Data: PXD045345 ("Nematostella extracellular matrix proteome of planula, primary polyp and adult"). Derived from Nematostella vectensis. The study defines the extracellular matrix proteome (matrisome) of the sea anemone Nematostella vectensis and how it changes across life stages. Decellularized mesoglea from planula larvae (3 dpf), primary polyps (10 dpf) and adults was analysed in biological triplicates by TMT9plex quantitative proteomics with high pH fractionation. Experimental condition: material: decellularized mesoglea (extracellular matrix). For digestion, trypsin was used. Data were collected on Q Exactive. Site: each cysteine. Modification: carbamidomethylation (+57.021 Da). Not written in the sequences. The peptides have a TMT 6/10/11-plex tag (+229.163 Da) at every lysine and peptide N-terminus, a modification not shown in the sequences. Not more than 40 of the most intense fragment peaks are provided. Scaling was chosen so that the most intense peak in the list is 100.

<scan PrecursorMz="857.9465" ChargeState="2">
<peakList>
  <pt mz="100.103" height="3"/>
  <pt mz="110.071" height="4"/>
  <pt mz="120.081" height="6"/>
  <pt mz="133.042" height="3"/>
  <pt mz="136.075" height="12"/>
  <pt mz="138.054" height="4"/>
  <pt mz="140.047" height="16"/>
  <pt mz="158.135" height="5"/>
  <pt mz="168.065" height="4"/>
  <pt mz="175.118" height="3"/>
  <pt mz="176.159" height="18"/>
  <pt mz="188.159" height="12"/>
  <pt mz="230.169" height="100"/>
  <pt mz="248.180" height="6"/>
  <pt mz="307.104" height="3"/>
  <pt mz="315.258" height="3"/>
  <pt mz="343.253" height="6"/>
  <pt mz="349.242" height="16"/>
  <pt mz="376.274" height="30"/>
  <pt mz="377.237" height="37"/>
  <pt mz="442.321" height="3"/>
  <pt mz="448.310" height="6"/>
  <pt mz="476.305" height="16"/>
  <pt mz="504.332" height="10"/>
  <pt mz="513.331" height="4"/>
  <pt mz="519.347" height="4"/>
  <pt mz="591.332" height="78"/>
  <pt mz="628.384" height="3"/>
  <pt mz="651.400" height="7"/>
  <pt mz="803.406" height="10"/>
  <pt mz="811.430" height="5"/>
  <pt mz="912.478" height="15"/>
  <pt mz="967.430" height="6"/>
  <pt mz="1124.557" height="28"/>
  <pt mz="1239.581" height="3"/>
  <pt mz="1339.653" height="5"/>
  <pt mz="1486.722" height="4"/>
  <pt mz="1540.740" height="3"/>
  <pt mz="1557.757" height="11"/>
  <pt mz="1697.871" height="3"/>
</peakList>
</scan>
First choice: FVDPDTCFQK
How sure: confident
Not ruled out: none
Mods: only the fixed ones | Molecular formula: C72[13C]8H121N15[15N]2O22S | Intensity explained: 72% | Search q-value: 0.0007 | Source protein: Thrombospondin (M4LY86) | Order not shown by the fragments: P4-D5
Annotation: 376.274 y1 | 504.332 y2 | 651.400 y3 | 811.430 y4 | 912.478 y5 | 1124.557 y7 | 1239.581 y8 | 377.237 b1 | 476.305 b2 | 591.332 b3 | 803.406 b5 | 349.242 a1 | 448.310 a2 | 120.081 imm(F) | 133.042 imm(C(cam)) | 230.169 intact tag